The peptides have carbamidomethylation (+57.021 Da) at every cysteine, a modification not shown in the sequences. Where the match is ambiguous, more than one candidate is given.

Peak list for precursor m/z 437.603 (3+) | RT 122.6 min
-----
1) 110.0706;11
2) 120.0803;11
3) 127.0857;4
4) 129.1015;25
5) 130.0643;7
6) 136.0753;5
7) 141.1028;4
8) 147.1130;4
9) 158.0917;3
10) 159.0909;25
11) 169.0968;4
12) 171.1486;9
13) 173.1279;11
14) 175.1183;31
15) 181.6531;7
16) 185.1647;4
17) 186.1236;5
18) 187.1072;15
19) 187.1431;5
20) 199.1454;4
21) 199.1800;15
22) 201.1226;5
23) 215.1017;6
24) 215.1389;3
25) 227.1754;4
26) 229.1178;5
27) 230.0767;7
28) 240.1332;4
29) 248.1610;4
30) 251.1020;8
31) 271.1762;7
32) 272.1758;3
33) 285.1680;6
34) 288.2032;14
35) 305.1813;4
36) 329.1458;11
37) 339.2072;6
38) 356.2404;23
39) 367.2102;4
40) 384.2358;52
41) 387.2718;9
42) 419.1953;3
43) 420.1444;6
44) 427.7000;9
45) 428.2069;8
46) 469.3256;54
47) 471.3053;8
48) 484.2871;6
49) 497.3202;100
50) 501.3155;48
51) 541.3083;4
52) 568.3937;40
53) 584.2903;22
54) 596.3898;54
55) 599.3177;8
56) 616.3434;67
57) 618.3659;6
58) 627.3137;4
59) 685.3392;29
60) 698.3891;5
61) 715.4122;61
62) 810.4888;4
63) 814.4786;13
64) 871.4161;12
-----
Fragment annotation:
175.1183,y1
288.2032,y2
387.2718,y3
501.3155,y4
616.3434,y5
715.4122,y6
814.4786,y7
285.1680,b3
384.2358,b4
497.3202,b5
596.3898,b6
810.4888,b8
158.0917,y1-17
271.1762,y2-17
484.2871,y4-17
599.3177,y5-17
698.3891,y6-17
367.2102,b4-17
356.2404,a4
469.3256,a5
568.3937,a6
171.1486,internal VV-28
187.1072,internal VD-28
199.1454,internal VV
215.1017,internal VD
230.0767,internal DN
329.1458,internal VDN
Leading candidate: RGAVIVVDNVIR
Confidence: very high, 99%
Modified residues: none; Formula: C57H103N19O16; Calculated monoisotopic mass: 1309.7830 Da; Bonds covered: 9 of 11; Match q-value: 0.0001; Protein match: Catechol O-methyltransferase (Rv0187, O07431); Measured neutral mass: 1309.787 Da; Order taken from the database: R1-A3

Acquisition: Origin (species): Mycobacterium tuberculosis H37Rv. Proteolysis: trypsin. The spectra were recorded on Orbitrap Eclipse.